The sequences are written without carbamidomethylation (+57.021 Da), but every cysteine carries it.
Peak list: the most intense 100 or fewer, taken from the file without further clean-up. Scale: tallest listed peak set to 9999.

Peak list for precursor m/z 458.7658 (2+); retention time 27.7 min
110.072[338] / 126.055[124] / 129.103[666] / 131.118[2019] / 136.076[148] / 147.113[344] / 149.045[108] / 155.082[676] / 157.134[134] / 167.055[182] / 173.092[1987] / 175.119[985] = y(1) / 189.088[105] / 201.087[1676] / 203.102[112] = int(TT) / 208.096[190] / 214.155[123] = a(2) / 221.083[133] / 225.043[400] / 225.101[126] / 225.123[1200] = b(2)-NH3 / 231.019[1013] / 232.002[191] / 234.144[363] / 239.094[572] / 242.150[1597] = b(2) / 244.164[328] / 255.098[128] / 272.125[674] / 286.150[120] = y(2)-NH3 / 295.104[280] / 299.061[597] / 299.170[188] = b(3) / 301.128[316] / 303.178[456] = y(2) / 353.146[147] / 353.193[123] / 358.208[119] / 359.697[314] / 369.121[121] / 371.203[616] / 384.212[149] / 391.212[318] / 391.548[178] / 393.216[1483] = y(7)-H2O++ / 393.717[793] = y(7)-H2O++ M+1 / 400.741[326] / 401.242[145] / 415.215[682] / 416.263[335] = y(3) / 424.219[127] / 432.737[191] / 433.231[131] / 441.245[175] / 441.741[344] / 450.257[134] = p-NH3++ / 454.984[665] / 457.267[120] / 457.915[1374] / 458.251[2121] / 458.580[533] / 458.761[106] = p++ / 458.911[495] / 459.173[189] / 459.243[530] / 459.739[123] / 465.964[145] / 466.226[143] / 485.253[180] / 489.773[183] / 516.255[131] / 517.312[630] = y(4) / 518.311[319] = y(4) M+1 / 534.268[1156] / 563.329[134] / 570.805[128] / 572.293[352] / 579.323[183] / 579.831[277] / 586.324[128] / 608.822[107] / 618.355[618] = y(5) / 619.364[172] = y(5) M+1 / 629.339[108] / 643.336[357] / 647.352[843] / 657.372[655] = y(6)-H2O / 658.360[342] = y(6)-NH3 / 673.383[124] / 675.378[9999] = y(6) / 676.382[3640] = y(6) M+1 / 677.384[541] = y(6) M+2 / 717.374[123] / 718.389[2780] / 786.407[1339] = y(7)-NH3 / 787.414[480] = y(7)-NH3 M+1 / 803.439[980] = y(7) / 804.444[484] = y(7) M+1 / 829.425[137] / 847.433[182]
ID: LQGTTLQR [high]
PTMs: none
Formula: C38H69N13O13
Precursor error: +3.6 ppm
Intensity explained: 46%
Bond coverage: 7 of 7
Species: Homo sapiens
Residues the ladder does not order: none

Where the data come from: Organism: Homo sapiens. Fragmentation used: HCD.